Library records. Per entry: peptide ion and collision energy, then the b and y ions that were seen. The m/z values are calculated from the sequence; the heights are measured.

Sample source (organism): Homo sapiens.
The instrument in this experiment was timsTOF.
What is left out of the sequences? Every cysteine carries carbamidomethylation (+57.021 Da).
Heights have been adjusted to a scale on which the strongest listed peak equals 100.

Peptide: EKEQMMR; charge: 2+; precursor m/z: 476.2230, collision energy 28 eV
[
#1 387.19[100] (b3)
#2 437.20[37] (y3)
#3 565.26[70] (y4)
#4 694.30[76] (y5)
#5 822.40[16] (y6)
]

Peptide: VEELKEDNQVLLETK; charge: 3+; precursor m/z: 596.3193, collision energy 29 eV
[
#1 229.12[50] (b2)
#2 248.16[48] (y2)
#3 358.16[47] (b3)
#4 377.20[62] (y3)
#5 471.24[96] (b4)
#6 490.29[70] (y4)
#7 543.26[62] (b9(2+))
#8 603.37[46] (y5)
#9 658.86[72] (y11(2+))
#10 702.44[44] (y6)
#11 715.40[100] (y12(2+))
#12 728.38[52] (b6)
#13 770.40[52] (b13(2+))
#14 779.92[53] (y13(2+))
#15 830.50[28] (y7)
#16 843.41[34] (b7)
#17 844.44[53] (y14(2+))
#18 944.54[30] (y8)
#19 957.45[51] (b8)
#20 1059.57[45] (y9)
#21 1085.51[27] (b9)
#22 1184.58[27] (b10)
#23 1188.61[55] (y10)
]

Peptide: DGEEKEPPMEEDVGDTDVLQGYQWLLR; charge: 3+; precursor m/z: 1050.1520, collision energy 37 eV
[
#1 507.22[29] (b9(2+))
#2 587.37[55] (y4)
#3 688.28[49] (b6)
#4 715.42[50] (y5)
#5 743.31[60] (b13(2+))
#6 829.33[100] (b15(2+))
#7 879.85[44] (b16(2+))
#8 935.51[59] (y7)
#9 1043.44[48] (b19(2+))
#10 1063.57[40] (y8)
#11 1107.47[62] (b20(2+))
#12 1176.65[35] (y9)
#13 1231.09[93] (y21(2+))
#14 1271.51[50] (b11)
#15 1487.67[57] (b26(2+))
]

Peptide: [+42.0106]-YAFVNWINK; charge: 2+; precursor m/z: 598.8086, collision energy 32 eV
[
#1 261.16[37] (y2)
#2 277.12[100] (b2)
#3 374.24[14] (y3)
#4 424.19[35] (b3)
#5 523.26[23] (b4)
#6 560.32[14] (y4)
#7 637.30[49] (b5)
#8 674.36[39] (y5)
#9 773.43[42] (y6)
#10 823.38[26] (b6)
#11 920.50[47] (y7)
#12 936.46[19] (b7)
#13 991.54[16] (y8)
]

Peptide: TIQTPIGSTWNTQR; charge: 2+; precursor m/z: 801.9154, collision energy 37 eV
[
#1 215.14[50] (b2)
#2 343.20[64] (b3)
#3 404.23[42] (y3)
#4 444.25[60] (b4)
#5 518.27[68] (y4)
#6 541.30[35] (b5)
#7 654.38[82] (b6)
#8 704.35[46] (y5)
#9 798.44[19] (b8)
#10 805.40[32] (y6)
#11 892.43[15] (y7)
#12 899.48[32] (b9)
#13 949.45[31] (y8)
#14 1062.53[25] (y9)
#15 1085.56[30] (b10)
#16 1159.59[100] (y10)
#17 1199.61[17] (b11)
#18 1260.63[28] (y11)
#19 1300.65[41] (b12)
#20 1388.69[31] (y12)
#21 1428.71[25] (b13)
]

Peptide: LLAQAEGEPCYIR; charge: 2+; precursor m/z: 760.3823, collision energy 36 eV
[
#1 227.18[80] (b2)
#2 426.27[87] (b4)
#3 451.27[66] (y3)
#4 497.31[52] (b5)
#5 611.30[27] (y4)
#6 626.35[87] (b6)
#7 683.37[38] (b7)
#8 708.35[35] (y5)
#9 812.41[30] (b8)
#10 837.39[50] (y6)
#11 894.41[62] (y7)
#12 909.47[39] (b9)
#13 1023.46[87] (y8)
#14 1094.49[31] (y9)
#15 1222.55[51] (y10)
#16 1232.56[21] (b11)
#17 1293.59[26] (y11)
#18 1406.67[100] (y12)
]

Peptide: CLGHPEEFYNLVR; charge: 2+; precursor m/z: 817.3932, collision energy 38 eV
[
#1 468.20[100] (b4)
#2 664.38[95] (y5)
#3 694.30[47] (b6)
#4 940.49[67] (y7)
#5 1069.53[65] (y8)
#6 1166.58[67] (y9)
#7 1247.52[67] (b10)
]

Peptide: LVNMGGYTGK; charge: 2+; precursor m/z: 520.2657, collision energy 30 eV
[
#1 305.18[27] (y3)
#2 327.20[13] (b3)
#3 458.24[31] (b4)
#4 525.27[28] (y5)
#5 572.29[34] (b6)
#6 582.29[64] (y6)
#7 713.33[47] (y7)
#8 735.35[17] (b7)
#9 827.37[100] (y8)
#10 836.40[34] (b8)
#11 893.42[41] (b9)
#12 926.44[20] (y9)
]

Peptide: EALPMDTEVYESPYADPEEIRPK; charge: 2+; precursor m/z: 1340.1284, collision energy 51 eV
[
#1 411.22[100] (b4)
#2 758.34[49] (b7)
#3 868.49[99] (y7)
#4 1054.55[71] (y9)
#5 1401.70[32] (y12)
]

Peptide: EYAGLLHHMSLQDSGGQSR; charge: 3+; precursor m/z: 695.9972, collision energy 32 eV
[
#1 262.15[27] (y2)
#2 293.11[51] (b2)
#3 461.23[27] (b8(2+))
#4 504.25[57] (y5)
#5 534.26[19] (b5)
#6 570.27[59] (b10(2+))
#7 591.28[25] (y6)
#8 626.81[71] (b11(2+))
#9 651.80[38] (y12(2+))
#10 706.31[100] (y7)
#11 720.33[45] (y13(2+))
#12 776.87[68] (y14(2+))
#13 834.37[37] (y8)
#14 861.92[52] (y16(2+))
#15 897.44[69] (y17(2+))
#16 978.97[47] (y18(2+))
#17 1034.49[29] (y10)
#18 1052.50[43] (b9)
#19 1302.59[35] (y12)
]

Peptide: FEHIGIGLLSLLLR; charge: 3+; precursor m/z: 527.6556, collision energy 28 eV
[
#1 288.20[32] (y2)
#2 401.29[15] (y3)
#3 414.18[61] (b3)
#4 434.24[59] (b8(2+))
#5 514.37[50] (y4)
#6 527.26[39] (b4)
#7 584.28[68] (b5)
#8 584.39[27] (y11(2+))
#9 601.40[87] (y5)
#10 697.37[22] (b6)
#11 714.49[100] (y6)
#12 754.39[23] (b7)
#13 827.57[16] (y7)
#14 867.47[33] (b8)
#15 980.56[44] (b9)
#16 1054.70[20] (y10)
]

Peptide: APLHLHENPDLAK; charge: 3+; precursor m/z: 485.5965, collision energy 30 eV
[
#1 218.15[17] (y2)
#2 272.16[17] (y5(2+))
#3 331.23[29] (y3)
#4 335.20[14] (b6(2+))
#5 399.72[29] (b7(2+))
#6 419.24[16] (b4)
#7 446.26[12] (y4)
#8 456.74[25] (b8(2+))
#9 462.23[14] (y8(2+))
#10 505.26[19] (b9(2+))
#11 518.77[28] (y9(2+))
#12 532.32[8] (b5)
#13 543.31[54] (y5)
#14 562.78[49] (b10(2+))
#15 587.30[100] (y10(2+))
#16 619.32[13] (b11(2+))
#17 643.85[56] (y11(2+))
#18 657.36[21] (y6)
#19 669.38[23] (b6)
#20 692.37[39] (y12(2+))
#21 786.40[12] (y7)
#22 798.43[10] (b7)
#23 912.47[10] (b8)
#24 923.46[16] (y8)
#25 1036.54[20] (y9)
#26 1124.55[11] (b10)
]